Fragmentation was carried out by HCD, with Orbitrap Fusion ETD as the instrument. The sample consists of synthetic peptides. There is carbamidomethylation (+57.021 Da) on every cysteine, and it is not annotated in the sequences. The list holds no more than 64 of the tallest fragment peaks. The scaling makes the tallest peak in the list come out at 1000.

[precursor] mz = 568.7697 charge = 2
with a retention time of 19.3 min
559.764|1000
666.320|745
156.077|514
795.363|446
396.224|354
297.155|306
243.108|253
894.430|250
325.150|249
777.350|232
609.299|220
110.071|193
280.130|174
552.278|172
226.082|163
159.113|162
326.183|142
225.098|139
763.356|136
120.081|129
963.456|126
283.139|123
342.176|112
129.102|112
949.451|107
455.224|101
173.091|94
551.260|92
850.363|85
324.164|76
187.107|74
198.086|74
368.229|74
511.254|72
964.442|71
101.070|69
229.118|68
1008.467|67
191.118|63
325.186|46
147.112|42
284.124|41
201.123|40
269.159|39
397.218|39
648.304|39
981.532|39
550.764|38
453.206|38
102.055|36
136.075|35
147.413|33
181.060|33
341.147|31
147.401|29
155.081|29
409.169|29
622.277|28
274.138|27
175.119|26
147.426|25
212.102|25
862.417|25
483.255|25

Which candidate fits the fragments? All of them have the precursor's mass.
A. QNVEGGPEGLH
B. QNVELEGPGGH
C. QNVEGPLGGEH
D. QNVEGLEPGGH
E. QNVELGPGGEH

It is A, QNVEGGPEGLH. Count the b and y ions that match: 12 for A, 7 for B, 8 for C, 8 for D and 7 for E.

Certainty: 0.99
Peak assignments: y(1) = 156.077, y(2) = 269.159, y(3) = 326.183, y(4) = 455.224, y(5) = 552.278, y(6) = 609.299, y(7) = 666.320, y(8) = 795.363, y(9) = 894.430, y(10) = 1008.467, b(2) = 243.108, b(3) = 342.176, y(7)-H2O = 648.304, y(8)-H2O = 777.350, b(2)-H2O = 225.098, b(2)-NH3 = 226.082, b(3)-H2O = 324.164, b(3)-NH3 = 325.150, b(4)-H2O = 453.206, b(9)-H2O = 850.363, b(10)-H2O = 963.456, b(10)-NH3 = 964.442, a(1) = 101.070, p-H2O^2+ = 559.764, internal-GP = 155.081, internal-VE-CO = 201.123, internal-GGP = 212.102, internal-VE = 229.118, internal-GPE = 284.124, internal-EGGP = 341.147, imm. E = 102.055, imm. H = 110.071